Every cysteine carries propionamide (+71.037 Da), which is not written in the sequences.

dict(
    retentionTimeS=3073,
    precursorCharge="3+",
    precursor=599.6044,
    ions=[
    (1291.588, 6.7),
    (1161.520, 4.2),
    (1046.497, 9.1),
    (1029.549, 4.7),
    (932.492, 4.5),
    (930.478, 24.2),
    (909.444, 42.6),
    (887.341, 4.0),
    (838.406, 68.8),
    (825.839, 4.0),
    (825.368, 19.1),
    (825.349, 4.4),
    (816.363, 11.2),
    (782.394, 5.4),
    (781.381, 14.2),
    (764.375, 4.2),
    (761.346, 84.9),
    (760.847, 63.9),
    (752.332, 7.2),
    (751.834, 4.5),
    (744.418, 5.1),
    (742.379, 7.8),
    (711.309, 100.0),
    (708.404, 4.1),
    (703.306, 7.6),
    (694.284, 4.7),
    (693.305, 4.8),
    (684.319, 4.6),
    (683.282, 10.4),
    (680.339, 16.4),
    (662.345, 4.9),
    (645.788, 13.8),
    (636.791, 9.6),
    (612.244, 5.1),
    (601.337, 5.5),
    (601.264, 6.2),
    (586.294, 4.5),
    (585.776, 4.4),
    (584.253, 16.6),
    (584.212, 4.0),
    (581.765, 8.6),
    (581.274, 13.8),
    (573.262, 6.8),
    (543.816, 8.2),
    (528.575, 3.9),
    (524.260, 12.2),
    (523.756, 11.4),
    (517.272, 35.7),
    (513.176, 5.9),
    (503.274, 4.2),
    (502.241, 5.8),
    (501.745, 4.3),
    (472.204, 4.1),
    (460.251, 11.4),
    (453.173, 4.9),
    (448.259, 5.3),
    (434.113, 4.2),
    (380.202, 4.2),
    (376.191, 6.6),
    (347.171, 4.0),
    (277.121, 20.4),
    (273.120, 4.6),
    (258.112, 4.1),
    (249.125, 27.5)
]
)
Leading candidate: FEVMEDHAGTYGLGDR (99%)
Protein match: Microtubule-associated protein tau (MAPT, P10636)
Position in protein: 8-23
Precursor neutral mass: 1795.791 Da
Termini: one end was not made by the enzyme
Peaks accounted for:
mz,ion
249.125,a2
273.120,y2-NH3
277.121,b2
347.171,y3
376.191,b3
453.173,internal EDHA
460.251,y4
513.176,internal MEDH
517.272,y5
523.756,y10²⁺
524.260,y10²⁺ 13C
581.274,y11²⁺
636.791,y12-H2O²⁺
645.788,y12²⁺
680.339,y6
711.309,y13²⁺
751.834,y14-H2O²⁺
752.332,y14-NH3²⁺
760.847,y14²⁺
761.346,y14²⁺ 13C
781.381,y7
816.363,y15-H2O²⁺
825.368,y15²⁺
838.406,y8
909.444,y9
1046.497,y10
1161.520,y11

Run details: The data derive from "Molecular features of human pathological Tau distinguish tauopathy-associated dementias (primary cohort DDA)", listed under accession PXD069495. This one is from Homo sapiens. Experimental condition: material: cerebral cortex; clinical group: Alzheimer disease; extract: sarkosyl-insoluble fraction. Enzymatic digestion was performed using trypsin. Instrument for these spectra: timsTOF Pro.